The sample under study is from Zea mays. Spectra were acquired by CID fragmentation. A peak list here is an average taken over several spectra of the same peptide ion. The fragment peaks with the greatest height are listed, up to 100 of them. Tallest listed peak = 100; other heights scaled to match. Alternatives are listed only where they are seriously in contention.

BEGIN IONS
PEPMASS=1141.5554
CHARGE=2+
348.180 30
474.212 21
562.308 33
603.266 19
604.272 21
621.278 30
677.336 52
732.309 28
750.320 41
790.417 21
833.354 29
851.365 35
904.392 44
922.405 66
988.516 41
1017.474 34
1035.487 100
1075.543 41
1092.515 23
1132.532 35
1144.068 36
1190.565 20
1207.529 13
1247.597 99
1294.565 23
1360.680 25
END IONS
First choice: SEGLSFETAIGDSPTIDLTSNK
How sure: 99%
What each peak is:
mz,ion
348.180,y3
474.212,b5
562.308,y5
603.266,b6-H2O
621.278,b6
677.336,y6
732.309,b7-H2O
750.320,b7
790.417,y7
833.354,b8-H2O
851.365,b8
904.392,b9-H2O
922.405,b9
988.516,y9
1017.474,b10-H2O
1035.487,b10
1075.543,y10
1092.515,b11
1132.532,parent-H2O(2+)
1190.565,y11
1207.529,b12
1247.597,y12
1294.565,b13
1360.680,y13